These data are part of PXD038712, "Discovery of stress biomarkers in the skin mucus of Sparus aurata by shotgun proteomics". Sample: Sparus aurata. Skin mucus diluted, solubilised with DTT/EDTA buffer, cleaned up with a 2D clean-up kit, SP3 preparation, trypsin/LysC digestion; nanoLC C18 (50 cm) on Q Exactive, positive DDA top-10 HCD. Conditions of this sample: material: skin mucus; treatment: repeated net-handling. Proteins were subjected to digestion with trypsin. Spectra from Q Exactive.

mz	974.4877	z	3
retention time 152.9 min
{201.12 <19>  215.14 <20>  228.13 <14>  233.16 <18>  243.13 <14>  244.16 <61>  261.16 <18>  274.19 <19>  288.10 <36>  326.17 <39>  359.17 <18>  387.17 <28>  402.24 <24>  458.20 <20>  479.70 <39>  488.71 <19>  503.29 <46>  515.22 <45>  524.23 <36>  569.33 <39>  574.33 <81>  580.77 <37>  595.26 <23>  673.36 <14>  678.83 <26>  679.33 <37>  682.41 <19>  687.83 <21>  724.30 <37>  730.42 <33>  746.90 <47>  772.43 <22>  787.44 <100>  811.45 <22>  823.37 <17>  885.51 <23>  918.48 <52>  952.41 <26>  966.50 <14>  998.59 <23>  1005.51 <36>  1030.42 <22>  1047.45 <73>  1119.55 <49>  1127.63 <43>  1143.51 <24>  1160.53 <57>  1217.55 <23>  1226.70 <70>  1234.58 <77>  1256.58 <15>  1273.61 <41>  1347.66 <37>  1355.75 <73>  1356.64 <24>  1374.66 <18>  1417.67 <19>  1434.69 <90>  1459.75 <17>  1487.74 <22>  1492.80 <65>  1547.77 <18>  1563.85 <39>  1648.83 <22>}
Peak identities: 201.12 int IS | 215.14 int LT | 228.13 int QV | 243.13 int EL | 274.19 y2 | 402.24 y3 | 479.70 b9-H2O^2 | 488.71 b9^2 | 503.29 y4 | 515.22 b10-H2O^2 | 524.23 b10^2 | 574.33 y5 | 580.77 b11^2 | 678.83 b13-H2O^2 | 679.33 b13-H2O^2 isotope | 687.83 b13^2 | 730.42 y7 | 787.44 y8 | 918.48 y9 | 1005.51 y10 | 1030.42 b10-NH3 | 1047.45 b10 | 1119.55 y11 | 1143.51 b11-NH3 | 1160.53 b11 | 1217.55 y12-NH3 | 1234.58 y12 | 1256.58 b12-NH3 | 1273.61 b12 | 1347.66 y13 | 1356.64 b13-H2O | 1374.66 b13 | 1417.67 y14-NH3 | 1434.69 y14 | 1459.75 a14 | 1487.74 b14 | 1547.77 y15 | 1648.83 y16
Likeliest peptide: C(+57.02)SRDELGASAILTISLDNSMGGVATQVR
Conf.: 0.99
Modified residues: carbamidomethylation on C1; Precursor mass error: +1.0 ppm; Intensity explained: 62%; Backbone bonds with an ion: 17 of 27; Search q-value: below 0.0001; From protein: Scinderin like a (scinla, A0A671V506); Protein's organism: Sparus aurata; Observed mass: 2920.441 Da